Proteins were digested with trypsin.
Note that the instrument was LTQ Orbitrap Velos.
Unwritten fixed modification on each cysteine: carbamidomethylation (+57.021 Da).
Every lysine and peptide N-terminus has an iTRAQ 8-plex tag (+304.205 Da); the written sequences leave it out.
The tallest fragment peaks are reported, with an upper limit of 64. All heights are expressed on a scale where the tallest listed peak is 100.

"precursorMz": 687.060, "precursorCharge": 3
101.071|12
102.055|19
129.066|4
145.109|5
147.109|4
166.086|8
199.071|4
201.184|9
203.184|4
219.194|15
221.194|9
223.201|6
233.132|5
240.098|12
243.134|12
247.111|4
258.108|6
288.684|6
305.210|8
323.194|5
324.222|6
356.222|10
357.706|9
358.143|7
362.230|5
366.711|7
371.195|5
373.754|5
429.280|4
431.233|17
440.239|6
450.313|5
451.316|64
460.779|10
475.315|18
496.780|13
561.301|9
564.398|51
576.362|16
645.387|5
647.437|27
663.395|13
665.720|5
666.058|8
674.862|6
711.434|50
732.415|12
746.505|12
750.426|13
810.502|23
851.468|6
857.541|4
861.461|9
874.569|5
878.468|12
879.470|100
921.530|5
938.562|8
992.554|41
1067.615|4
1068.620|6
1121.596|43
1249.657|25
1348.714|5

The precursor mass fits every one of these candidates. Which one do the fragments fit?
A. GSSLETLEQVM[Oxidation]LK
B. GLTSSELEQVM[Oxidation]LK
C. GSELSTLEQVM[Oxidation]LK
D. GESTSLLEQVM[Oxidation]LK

Candidate B, GLTSSELEQVM[Oxidation]LK.

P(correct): 99%
Fragment assignments:
m/z 451.316: y1
m/z 564.398: y2
m/z 711.434: y3
m/z 356.222: y3^2+
m/z 810.502: y4
m/z 938.562: y5
m/z 1067.615: y6
m/z 362.230: b1
m/z 475.315: b2
m/z 576.362: b3
m/z 663.395: b4
m/z 750.426: b5
m/z 879.470: b6
m/z 992.554: b7
m/z 1121.596: b8
m/z 1249.657: b9
m/z 1348.714: b10
m/z 647.437: y3-CH4SO
m/z 324.222: y3-CH4SO^2+
m/z 746.505: y4-CH4SO
m/z 921.530: y5-NH3
m/z 645.387: b4-H2O
m/z 732.415: b5-H2O
m/z 861.461: b6-H2O
m/z 851.468: a6
m/z 665.720: prec-CH4SO^3+
m/z 240.098: int. EQ-H2O
m/z 243.134: int. EL
m/z 247.111: int. VM[Oxidation]
m/z 258.108: int. EQ
m/z 101.071: imm(Q)
m/z 102.055: imm(E)
m/z 305.210: cleaved tag
m/z 666.058: prec-CH4SO^3+ isotope